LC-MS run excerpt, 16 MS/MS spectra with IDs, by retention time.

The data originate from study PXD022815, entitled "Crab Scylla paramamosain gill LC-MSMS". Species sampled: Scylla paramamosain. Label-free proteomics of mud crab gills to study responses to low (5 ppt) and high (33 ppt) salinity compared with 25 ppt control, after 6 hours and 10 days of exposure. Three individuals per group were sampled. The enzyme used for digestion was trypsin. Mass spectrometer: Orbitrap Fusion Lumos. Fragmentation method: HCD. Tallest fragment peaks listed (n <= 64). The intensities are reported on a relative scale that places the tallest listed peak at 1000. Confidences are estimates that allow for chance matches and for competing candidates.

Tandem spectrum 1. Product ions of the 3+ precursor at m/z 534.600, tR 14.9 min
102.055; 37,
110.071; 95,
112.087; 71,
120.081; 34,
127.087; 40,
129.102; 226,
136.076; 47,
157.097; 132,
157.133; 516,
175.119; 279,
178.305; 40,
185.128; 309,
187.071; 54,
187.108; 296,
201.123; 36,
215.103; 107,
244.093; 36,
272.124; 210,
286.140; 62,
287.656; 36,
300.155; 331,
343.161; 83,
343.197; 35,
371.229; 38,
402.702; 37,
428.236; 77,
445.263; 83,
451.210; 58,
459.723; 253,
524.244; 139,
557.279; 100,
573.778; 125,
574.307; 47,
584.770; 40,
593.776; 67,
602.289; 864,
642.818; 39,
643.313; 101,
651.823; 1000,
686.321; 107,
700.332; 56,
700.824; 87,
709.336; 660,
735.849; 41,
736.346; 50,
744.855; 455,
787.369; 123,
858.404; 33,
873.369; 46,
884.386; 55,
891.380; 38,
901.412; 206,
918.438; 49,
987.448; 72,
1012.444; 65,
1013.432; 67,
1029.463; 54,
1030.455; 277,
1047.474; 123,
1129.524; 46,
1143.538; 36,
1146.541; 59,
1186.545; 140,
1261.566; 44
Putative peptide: LADVGVENTEENRR [secure, 99%]
Bonds covered: 11 of 13
Assignments:
175.119	y1
445.263	y3
574.307	y4
287.656	y4²⁺
402.702	y6²⁺
918.438	y7
459.723	y7²⁺
1047.474	y8
524.244	y8²⁺
1146.541	y9
573.778	y9²⁺
602.289	y10²⁺
651.823	y11²⁺
709.336	y12²⁺
744.855	y13²⁺
185.128	b2
300.155	b3
428.236	y3-NH3
557.279	y4-NH3
686.321	y5-NH3
787.369	y6-NH3
901.412	y7-NH3
451.210	y7-NH3²⁺
1029.463	y8-H2O
1030.455	y8-NH3
1129.524	y9-NH3
1186.545	y10-NH3
593.776	y10-NH3²⁺
642.818	y11-H2O²⁺
643.313	y11-NH3²⁺
700.332	y12-H2O²⁺
700.824	y12-NH3²⁺
735.849	y13-H2O²⁺
736.346	y13-NH3²⁺
157.133	a2
129.102	internal VG-CO
157.097	internal VG
187.071	internal AD
187.108	internal DV-CO
215.103	internal DV
244.093	internal EN
272.124	internal DVG
286.140	internal ADV
343.161	internal VEN
102.055	Imm-E
112.087	Imm-R-NH3

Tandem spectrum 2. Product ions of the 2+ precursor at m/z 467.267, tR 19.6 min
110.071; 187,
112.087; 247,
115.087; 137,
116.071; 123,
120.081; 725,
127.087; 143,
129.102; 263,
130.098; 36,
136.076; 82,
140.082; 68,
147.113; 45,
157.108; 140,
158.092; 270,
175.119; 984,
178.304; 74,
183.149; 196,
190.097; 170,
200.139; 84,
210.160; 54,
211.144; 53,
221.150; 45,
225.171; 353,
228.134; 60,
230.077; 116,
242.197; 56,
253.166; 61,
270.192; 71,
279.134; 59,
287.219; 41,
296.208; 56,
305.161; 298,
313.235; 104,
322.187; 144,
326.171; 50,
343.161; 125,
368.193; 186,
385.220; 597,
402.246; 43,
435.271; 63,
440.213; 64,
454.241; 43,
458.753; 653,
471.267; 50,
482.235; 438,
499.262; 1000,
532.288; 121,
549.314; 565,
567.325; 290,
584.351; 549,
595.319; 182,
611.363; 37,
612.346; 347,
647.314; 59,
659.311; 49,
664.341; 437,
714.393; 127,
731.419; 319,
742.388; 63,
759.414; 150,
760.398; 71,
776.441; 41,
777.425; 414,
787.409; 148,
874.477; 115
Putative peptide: RIDNIFR [secure, 99%]
Bonds covered: 6 of 6
Assignments:
175.119	y1
322.187	y2
435.271	y3
549.314	y4
664.341	y5
777.425	y6
270.192	b2
385.220	b3
499.262	b4
612.346	b5
759.414	b6
157.108	y1-H2O
158.092	y1-NH3
305.161	y2-NH3
532.288	y4-NH3
647.314	y5-NH3
760.398	y6-NH3
253.166	b2-NH3
368.193	b3-NH3
482.235	b4-NH3
595.319	b5-NH3
742.388	b6-NH3
242.197	a2
471.267	a4
584.351	a5
731.419	a6
458.753	p-NH3²⁺
200.139	internal NI-CO
228.134	internal NI
230.077	internal DN
343.161	internal IDN
112.087	Imm-R-NH3
120.081	Imm-F

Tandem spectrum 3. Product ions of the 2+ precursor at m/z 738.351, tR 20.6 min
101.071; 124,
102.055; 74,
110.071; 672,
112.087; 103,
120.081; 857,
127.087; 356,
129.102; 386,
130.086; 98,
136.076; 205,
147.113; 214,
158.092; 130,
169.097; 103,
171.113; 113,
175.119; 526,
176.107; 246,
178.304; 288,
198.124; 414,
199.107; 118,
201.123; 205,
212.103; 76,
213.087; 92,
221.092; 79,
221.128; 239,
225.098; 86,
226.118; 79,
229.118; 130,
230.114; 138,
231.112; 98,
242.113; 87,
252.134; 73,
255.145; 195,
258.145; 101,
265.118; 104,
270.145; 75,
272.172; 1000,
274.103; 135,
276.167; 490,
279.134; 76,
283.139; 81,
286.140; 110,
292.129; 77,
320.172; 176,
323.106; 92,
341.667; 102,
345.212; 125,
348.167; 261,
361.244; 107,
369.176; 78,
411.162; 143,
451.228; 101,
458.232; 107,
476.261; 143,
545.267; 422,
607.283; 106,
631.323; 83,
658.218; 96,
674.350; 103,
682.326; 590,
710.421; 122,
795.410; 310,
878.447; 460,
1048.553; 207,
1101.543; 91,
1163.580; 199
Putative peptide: FTDGLM[Oxidation]IHSGEPR [secure, 99%]
Bonds covered: 6 of 12
Assignments:
175.119	y1
272.172	y2
458.232	y4
545.267	y5
682.326	y6
341.667	y6²⁺
795.410	y7
158.092	y1-NH3
255.145	y2-NH3
878.447	y8-CH4SO
1048.553	y10-CH4SO
1163.580	y11-CH4SO
231.112	b2-H2O
221.128	a2
171.113	internal GL
225.098	internal HS
274.103	internal TDG
286.140	internal DGL
411.162	internal HSGE
102.055	Imm-E
110.071	Imm-H
112.087	Imm-R-NH3
120.081	Imm-F

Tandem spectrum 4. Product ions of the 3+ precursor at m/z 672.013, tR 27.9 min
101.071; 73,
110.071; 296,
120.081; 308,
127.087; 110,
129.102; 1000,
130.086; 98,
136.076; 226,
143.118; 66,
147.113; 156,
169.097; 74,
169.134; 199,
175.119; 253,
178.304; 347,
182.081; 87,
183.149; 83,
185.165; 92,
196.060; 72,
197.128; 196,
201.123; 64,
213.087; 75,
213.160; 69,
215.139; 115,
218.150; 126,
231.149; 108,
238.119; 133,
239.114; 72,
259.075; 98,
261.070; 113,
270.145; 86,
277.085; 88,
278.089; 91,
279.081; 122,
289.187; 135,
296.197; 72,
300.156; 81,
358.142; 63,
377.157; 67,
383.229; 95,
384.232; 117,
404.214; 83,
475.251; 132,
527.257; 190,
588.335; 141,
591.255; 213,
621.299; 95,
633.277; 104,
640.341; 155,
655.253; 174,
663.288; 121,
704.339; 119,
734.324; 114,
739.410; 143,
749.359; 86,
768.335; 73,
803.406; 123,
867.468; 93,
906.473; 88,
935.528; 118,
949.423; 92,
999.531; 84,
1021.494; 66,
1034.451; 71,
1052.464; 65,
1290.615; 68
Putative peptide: KFPITHGDASADSVLADAAK [probable, 90%]
Bonds covered: 7 of 19
Assignments:
147.113	y1
218.150	y2
289.187	y3
404.214	y4
475.251	y5
588.335	y6
1290.615	y14
129.102	y1-H2O
130.086	y1-NH3
201.123	y2-NH3
110.071	Imm-H
120.081	Imm-F

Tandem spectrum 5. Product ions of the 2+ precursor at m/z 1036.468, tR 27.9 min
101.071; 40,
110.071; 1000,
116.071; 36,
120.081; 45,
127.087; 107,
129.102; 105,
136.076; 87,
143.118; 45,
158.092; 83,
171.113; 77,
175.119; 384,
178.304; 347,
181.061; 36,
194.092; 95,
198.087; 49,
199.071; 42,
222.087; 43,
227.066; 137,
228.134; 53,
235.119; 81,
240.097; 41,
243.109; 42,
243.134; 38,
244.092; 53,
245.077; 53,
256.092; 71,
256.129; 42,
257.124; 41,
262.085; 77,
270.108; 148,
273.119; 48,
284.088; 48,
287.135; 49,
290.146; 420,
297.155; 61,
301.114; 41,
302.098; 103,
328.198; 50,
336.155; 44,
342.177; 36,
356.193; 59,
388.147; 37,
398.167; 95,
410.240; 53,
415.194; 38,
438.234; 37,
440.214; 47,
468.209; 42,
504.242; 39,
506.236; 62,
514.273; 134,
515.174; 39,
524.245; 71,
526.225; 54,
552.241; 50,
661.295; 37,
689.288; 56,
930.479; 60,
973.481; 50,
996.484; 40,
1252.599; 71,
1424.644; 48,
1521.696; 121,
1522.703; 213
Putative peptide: EDGLHPGDQQYLQSVDDR [probable, 90%]
Bonds covered: 6 of 17
Assignments:
175.119	y1
290.146	y2
504.242	y4
245.077	b2
302.098	b3
552.241	b5
158.092	y1-NH3
273.119	y2-NH3
388.147	y3-NH3
227.066	b2-H2O
284.088	b3-H2O
524.245	a5
143.118	internal GL-CO
171.113	internal GL
235.119	internal HP
244.092	internal DQ
257.124	internal QQ
270.108	internal PGD
301.114	internal GDQ
398.167	internal PGDQ
526.225	internal PGDQQ
689.288	internal PGDQQY
101.071	Imm-Q
110.071	Imm-H
136.076	Imm-Y

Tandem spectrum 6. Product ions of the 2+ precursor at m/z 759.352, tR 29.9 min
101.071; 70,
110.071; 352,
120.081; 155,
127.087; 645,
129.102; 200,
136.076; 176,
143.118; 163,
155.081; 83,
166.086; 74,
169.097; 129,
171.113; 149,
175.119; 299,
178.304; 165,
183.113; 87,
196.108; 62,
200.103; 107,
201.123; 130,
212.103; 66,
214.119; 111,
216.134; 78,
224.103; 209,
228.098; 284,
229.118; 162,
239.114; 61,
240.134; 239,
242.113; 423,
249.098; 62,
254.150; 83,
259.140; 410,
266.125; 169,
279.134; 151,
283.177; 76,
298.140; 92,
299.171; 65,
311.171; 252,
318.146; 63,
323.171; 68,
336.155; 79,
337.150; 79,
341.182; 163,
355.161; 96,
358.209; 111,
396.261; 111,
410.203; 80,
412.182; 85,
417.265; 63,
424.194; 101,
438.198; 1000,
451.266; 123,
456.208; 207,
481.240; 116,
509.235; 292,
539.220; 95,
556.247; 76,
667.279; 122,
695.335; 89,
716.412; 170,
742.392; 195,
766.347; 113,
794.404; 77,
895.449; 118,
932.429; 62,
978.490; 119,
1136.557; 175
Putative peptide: GIM[Oxidation]GTM[Oxidation]TVEDIYR [probable, 90%]
Bonds covered: 7 of 12
Assignments:
175.119	y1
451.266	y3
695.335	y5
794.404	y6
895.449	y7
171.113	b2
318.146	b3
978.490	y8-CH4SO
1136.557	y10-CH4SO
254.150	b3-CH4SO
311.171	b4-CH4SO
143.118	a2
136.076	Imm-Y

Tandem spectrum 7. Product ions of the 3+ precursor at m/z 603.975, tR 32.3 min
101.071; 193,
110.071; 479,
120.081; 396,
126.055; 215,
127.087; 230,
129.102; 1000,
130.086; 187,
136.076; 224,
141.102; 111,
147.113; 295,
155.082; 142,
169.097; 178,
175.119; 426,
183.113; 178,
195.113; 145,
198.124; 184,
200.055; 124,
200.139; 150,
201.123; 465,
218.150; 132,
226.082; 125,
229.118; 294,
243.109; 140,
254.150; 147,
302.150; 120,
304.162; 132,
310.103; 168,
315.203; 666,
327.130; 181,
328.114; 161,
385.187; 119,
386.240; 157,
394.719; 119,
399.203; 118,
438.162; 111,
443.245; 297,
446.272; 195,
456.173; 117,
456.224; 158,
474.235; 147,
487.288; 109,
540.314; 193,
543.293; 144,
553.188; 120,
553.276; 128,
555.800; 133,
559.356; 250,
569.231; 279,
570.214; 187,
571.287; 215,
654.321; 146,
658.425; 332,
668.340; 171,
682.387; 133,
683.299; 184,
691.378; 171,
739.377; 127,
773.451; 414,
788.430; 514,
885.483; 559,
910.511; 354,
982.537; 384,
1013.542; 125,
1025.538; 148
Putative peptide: IDITNNNDHDVLATVR [secure, 99%]
Bonds covered: 8 of 15
Assignments:
175.119	y1
446.272	y4
559.356	y5
658.425	y6
773.451	y7
910.511	y8
1025.538	y9
229.118	b2
201.123	a2
110.071	Imm-H

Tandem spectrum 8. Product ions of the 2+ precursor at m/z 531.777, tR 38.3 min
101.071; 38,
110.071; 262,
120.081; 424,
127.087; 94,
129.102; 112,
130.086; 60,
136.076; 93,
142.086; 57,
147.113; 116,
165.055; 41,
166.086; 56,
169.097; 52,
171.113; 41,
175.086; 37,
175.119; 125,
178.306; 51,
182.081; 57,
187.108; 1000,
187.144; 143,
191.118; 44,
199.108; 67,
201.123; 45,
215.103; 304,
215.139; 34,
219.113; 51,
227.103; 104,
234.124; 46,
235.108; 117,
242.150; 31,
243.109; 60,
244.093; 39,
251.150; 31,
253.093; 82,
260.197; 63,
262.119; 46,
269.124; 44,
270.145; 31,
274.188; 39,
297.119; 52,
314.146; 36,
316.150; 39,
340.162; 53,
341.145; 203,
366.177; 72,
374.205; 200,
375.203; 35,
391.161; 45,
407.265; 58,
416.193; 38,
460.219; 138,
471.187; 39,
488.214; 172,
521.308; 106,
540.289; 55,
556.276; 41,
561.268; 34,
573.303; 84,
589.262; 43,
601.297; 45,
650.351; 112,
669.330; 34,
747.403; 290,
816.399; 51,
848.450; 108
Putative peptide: DVTPENFLK [secure, 99%]
Bonds covered: 7 of 8
Assignments:
147.113	y1
260.197	y2
407.265	y3
521.308	y4
650.351	y5
747.403	y6
374.205	y6²⁺
848.450	y7
215.103	b2
316.150	b3
129.102	y1-H2O
130.086	y1-NH3
187.108	a2
171.113	internal TP-CO
199.108	internal TP
201.123	internal VT
227.103	internal PE
234.124	internal NF-CO
244.093	internal EN
262.119	internal NF
341.145	internal PEN
375.203	internal NFL
391.161	internal ENF
488.214	internal PENF
601.297	internal PENFL
120.081	Imm-F

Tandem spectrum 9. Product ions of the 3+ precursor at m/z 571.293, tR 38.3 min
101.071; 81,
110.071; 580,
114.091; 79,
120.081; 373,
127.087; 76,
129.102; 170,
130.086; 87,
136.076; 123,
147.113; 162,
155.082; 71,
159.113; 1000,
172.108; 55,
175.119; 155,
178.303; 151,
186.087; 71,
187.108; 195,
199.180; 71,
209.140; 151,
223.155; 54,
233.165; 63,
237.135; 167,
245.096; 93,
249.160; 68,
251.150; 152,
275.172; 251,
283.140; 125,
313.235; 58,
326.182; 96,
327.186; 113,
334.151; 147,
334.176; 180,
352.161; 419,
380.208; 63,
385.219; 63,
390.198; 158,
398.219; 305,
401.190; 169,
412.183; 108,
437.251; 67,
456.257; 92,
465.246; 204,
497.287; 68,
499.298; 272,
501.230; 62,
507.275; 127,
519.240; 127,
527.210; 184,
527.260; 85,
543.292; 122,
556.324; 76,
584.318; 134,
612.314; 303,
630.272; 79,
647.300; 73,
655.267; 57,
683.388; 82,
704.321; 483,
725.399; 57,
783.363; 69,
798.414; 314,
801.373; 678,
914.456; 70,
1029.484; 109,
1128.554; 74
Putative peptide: SVFIHVDIPGQEDGAK [secure, 99%]
Bonds covered: 12 of 15
Assignments:
147.113	y1
275.172	y3
390.198	y4
519.240	y5
647.300	y6
704.321	y7
801.373	y8
401.190	y8²⁺
914.456	y9
1029.484	y10
1128.554	y11
187.108	b2
334.176	b3
584.318	b5
683.388	b6
798.414	b7
456.257	b8²⁺
129.102	y1-H2O
130.086	y1-NH3
501.230	y5-H2O
630.272	y6-NH3
783.363	y8-H2O
159.113	a2
556.324	a5
127.087	internal PG-CO
155.082	internal PG
186.087	internal GQ
209.140	internal HV-CO
223.155	internal IH-CO
237.135	internal HV
251.150	internal IH
283.140	internal PGQ
352.161	internal HVD
398.219	internal FIH
412.183	internal PGQE
465.246	internal IHVD
497.287	internal VFIH
527.210	internal PGQED
101.071	Imm-Q
110.071	Imm-H
120.081	Imm-F

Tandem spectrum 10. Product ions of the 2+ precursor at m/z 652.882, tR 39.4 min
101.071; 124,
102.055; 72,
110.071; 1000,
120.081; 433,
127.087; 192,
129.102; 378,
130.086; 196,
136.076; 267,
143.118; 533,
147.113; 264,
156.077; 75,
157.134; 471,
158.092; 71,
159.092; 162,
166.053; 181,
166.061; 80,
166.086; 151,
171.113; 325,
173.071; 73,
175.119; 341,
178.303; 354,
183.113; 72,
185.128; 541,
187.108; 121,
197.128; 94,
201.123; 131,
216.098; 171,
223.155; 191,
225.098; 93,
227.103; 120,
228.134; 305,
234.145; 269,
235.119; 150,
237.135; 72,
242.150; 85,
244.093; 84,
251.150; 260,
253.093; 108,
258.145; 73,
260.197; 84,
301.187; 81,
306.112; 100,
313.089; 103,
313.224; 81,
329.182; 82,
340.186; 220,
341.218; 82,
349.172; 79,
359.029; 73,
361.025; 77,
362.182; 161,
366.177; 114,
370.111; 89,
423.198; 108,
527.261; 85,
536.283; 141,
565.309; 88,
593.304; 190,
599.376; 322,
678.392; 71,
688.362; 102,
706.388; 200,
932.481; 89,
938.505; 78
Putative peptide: AVGIDHIPELIK [secure, 99%]
Bonds covered: 8 of 11
Assignments:
147.113	y1
260.197	y2
599.376	y5
171.113	b2
228.134	b3
341.218	b4
593.304	b6
706.388	b7
932.481	b9
129.102	y1-H2O
130.086	y1-NH3
143.118	a2
313.224	a4
565.309	a6
678.392	a7
340.186	internal IPE
366.177	internal IDH
423.198	internal GIDH
102.055	Imm-E
110.071	Imm-H

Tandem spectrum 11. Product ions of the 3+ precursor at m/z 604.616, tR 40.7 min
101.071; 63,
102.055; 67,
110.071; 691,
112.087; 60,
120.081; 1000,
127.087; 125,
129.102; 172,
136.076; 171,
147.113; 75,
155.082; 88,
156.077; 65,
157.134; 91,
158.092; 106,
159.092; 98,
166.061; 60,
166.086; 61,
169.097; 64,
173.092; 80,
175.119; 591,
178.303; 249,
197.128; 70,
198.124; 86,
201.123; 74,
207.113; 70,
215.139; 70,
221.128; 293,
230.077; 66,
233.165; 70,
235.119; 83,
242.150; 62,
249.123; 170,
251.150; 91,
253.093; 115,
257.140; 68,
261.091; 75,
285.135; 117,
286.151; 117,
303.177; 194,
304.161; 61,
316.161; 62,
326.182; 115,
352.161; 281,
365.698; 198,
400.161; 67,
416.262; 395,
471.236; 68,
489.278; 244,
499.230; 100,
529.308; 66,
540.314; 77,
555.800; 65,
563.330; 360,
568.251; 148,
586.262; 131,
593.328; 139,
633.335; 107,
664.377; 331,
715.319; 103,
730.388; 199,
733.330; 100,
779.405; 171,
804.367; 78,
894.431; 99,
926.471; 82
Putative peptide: VDHFSFANDDTFLQR [secure, 99%]
Bonds covered: 12 of 14
Assignments:
175.119	y1
303.177	y2
416.262	y3
563.330	y4
664.377	y5
779.405	y6
894.431	y7
352.161	b3
499.230	b4
586.262	b5
733.330	b6
804.367	b7
158.092	y1-NH3
286.151	y2-NH3
568.251	b5-H2O
715.319	b6-H2O
471.236	a4
221.128	internal TF-CO
230.077	internal ND
242.150	internal LQ
249.123	internal TF
253.093	internal DH
257.140	internal HF-CO
285.135	internal HF
400.161	internal DHF
101.071	Imm-Q
110.071	Imm-H
112.087	Imm-R-NH3
120.081	Imm-F

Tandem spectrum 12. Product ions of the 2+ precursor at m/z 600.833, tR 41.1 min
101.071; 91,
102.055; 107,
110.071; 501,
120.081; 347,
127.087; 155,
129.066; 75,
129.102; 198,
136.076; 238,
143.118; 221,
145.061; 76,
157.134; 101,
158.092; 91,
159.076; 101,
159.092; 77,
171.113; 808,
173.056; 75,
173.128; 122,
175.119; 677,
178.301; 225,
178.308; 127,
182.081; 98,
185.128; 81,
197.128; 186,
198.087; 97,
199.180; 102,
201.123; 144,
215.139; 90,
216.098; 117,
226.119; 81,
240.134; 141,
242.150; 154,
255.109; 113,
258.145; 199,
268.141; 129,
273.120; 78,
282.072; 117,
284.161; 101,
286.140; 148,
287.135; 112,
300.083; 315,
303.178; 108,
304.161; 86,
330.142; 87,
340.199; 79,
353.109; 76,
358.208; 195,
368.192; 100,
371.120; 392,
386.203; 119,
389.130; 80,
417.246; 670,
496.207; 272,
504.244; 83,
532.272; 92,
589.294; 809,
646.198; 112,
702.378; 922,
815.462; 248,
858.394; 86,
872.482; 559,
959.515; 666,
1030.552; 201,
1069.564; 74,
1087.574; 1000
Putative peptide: IGASGLLGDIER [secure, 99%]
Bonds covered: 11 of 11
Assignments:
175.119	y1
304.161	y2
417.246	y3
532.272	y4
589.294	y5
702.378	y6
815.462	y7
872.482	y8
959.515	y9
1030.552	y10
1087.574	y11
171.113	b2
242.150	b3
386.203	b5
158.092	y1-NH3
287.135	y2-NH3
1069.564	y11-H2O
368.192	b5-H2O
143.118	a2
358.208	a5
101.071	internal GA-CO
129.066	internal GA
145.061	internal SG
159.076	internal AS
173.056	internal GD
198.087	internal GAS-H2O
216.098	internal GAS
240.134	internal SGL-H2O
258.145	internal SGL
273.120	internal GASG
286.140	internal LGD
102.055	Imm-E

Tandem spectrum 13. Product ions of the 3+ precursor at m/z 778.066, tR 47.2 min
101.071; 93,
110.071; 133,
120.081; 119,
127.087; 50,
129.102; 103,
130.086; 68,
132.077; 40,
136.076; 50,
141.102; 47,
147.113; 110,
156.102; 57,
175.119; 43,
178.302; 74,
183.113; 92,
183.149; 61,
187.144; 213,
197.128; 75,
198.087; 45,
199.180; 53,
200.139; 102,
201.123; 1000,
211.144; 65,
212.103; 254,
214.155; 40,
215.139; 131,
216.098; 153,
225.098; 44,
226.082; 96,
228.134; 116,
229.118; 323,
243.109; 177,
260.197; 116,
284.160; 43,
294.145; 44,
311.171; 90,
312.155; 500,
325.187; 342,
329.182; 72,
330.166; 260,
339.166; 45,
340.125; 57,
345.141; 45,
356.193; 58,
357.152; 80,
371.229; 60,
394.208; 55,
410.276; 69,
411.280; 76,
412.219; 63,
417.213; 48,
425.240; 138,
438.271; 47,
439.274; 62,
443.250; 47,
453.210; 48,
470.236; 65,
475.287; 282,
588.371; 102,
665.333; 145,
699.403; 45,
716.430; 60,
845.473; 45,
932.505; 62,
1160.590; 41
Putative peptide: DITIINQNIM[Oxidation]NNSEQISQIK [secure, 99%]
Bonds covered: 11 of 19
Assignments:
147.113	y1
260.197	y2
475.287	y4
588.371	y5
716.430	y6
845.473	y7
932.505	y8
1160.590	y10
229.118	b2
330.166	b3
443.250	b4
129.102	y1-H2O
130.086	y1-NH3
371.229	y3-NH3
699.403	y6-NH3
312.155	b3-H2O
425.240	b4-H2O
201.123	a2
187.144	internal IT-CO
197.128	internal IT-H2O
198.087	internal SQ-H2O
200.139	internal IN-CO
215.139	internal IT
216.098	internal SQ
228.134	internal IN
243.109	internal NQ
311.171	internal QIS-H2O
329.182	internal QIS
345.141	internal SEQ
356.193	internal INQ
357.152	internal NQN
470.236	internal INQN
101.071	Imm-Q

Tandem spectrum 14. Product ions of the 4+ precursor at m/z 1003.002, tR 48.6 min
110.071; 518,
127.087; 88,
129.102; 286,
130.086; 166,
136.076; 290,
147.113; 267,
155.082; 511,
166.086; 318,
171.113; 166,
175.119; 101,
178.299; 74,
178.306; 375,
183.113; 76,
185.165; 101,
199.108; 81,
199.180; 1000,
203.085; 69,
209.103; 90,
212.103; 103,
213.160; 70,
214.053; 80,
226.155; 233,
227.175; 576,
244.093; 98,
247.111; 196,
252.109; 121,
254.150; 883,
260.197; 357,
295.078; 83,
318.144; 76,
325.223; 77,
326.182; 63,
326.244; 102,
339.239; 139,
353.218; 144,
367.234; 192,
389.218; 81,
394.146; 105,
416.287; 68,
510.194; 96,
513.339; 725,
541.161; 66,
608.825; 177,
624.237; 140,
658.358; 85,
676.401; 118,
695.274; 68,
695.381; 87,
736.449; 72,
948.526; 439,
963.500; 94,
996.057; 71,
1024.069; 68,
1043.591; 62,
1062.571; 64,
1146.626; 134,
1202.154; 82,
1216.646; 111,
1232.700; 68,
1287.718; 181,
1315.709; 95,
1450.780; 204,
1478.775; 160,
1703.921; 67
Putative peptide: IIVM[Oxidation]M[Oxidation]YDDLAHNEENPTPGVVINRPDGPNVYPGVLK [probable, 90%]
Bonds covered: 10 of 35
Assignments:
147.113	y1
260.197	y2
416.287	y4
513.339	y5
676.401	y6
1043.591	y10
996.057	y19²⁺
1216.646	y23²⁺
227.175	b2
326.244	b3
129.102	y1-H2O
130.086	y1-NH3
199.180	a2
254.150	internal PGV
318.144	internal YPG
353.218	internal PGVV
367.234	internal PGVL
394.146	internal VM[Oxidation]M[Oxidation]
510.194	internal HNEE
541.161	internal M[Oxidation]YDD
110.071	Imm-H
136.076	Imm-Y

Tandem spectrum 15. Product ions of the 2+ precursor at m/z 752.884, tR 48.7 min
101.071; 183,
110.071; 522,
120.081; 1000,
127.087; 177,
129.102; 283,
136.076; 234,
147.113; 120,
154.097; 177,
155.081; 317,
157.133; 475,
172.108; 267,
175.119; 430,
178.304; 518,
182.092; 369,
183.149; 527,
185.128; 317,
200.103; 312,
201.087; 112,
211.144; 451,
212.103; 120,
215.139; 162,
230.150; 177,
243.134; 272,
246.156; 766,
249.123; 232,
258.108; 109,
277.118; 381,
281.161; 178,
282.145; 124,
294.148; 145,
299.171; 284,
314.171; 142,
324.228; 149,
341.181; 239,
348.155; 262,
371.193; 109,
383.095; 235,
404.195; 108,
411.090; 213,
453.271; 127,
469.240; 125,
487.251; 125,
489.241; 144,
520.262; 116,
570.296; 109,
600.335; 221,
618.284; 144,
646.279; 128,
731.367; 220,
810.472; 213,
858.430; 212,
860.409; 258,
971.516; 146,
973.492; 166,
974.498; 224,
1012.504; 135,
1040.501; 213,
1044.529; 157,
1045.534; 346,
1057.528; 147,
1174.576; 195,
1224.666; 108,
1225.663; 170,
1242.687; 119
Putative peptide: ALFEAIELEQDAR [secure, 98%]
Bonds covered: 9 of 12
Assignments:
175.119	y1
246.156	y2
489.241	y4
618.284	y5
731.367	y6
860.409	y7
973.492	y8
487.251	y8²⁺
1044.529	y9
185.128	b2
157.133	a2
314.171	internal EAI
348.155	internal FEA
371.193	internal LEQ
101.071	Imm-Q
120.081	Imm-F

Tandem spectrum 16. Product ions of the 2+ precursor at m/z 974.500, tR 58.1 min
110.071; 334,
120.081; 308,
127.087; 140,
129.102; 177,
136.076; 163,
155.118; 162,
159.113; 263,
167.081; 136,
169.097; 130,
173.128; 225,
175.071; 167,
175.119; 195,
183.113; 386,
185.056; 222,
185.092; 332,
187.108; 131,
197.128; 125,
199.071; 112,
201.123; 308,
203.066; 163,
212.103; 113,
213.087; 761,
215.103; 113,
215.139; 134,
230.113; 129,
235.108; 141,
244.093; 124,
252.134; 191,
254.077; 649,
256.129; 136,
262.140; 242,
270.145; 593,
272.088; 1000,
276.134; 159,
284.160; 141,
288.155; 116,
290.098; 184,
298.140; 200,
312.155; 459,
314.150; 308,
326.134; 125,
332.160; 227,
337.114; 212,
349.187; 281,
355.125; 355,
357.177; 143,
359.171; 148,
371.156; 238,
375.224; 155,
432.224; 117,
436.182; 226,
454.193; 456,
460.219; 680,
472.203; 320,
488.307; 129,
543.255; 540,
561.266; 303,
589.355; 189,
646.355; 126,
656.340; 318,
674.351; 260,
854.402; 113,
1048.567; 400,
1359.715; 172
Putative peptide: DSSVTVPDVPSFQTLIDK [probable, 90%]
Bonds covered: 8 of 17
Assignments:
262.140	y2
375.224	y3
488.307	y4
589.355	y5
1048.567	y9
1359.715	y12
203.066	b2
290.098	b3
129.102	y1-H2O
185.056	b2-H2O
272.088	b3-H2O
371.156	b4-H2O
472.203	b5-H2O
175.071	a2
270.145	internal SVT-H2O
284.160	internal VPS
288.155	internal SVT
312.155	internal VPD
314.150	internal PSF-H2O
332.160	internal PSF
460.219	internal PSFQ
561.266	internal PSFQT
674.351	internal PSFQTL
120.081	Imm-F